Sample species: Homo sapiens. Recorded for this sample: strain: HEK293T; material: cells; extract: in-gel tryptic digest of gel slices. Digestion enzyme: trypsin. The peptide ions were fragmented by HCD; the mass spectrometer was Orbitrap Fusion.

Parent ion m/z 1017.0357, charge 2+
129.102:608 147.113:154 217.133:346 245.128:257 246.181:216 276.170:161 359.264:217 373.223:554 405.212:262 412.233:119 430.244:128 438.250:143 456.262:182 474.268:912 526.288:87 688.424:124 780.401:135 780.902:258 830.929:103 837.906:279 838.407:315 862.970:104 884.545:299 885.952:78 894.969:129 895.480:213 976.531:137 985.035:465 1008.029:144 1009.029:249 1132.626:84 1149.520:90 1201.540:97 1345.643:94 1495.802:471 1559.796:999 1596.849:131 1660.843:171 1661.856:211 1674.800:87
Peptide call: PFKTPSNEM[Oxidation]TPVTIDLVK
Certainty: 99%
Also possible: n/a
PTMs: oxidation on M9
Molecular formula: C91H149N21O29S
Calculated monoisotopic mass: 2032.0551 Da
Error: +0.9 ppm
Intensity explained: 71%
Bond coverage: 9 of 17
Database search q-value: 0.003
Termini: one end was not made by the enzyme
Stretches of unproven order: P1-F2, P5-E8, M9-T10, P11-V12, T13-D15
Explained peaks: y1 = 147.113 | y2 = 246.181 | y3 = 359.264 | y6 = 688.424 | y8 = 884.545 | y10 = 1132.626 | y15 = 1660.843 | y15++ = 830.929 | y16++ = 894.969 | b2 = 245.128 | b3 = 373.223 | b4 = 474.268 | b10 = 1149.520 | b12 = 1345.643 | b15 = 1674.800 | b15++ = 837.906 | y1-H2O = 129.102 | y14-CH4SO = 1495.802 | y15-CH4SO = 1596.849 | y16-CH4SO++ = 862.970 | b4-H2O = 456.262 | a2 = 217.133 | prec-CH4SO++ = 985.035 | prec-H2O++ = 1008.029 | internal FK = 276.170 | internal PVTID = 526.288 | b15++ isotope = 838.407 | y15 isotope = 1661.856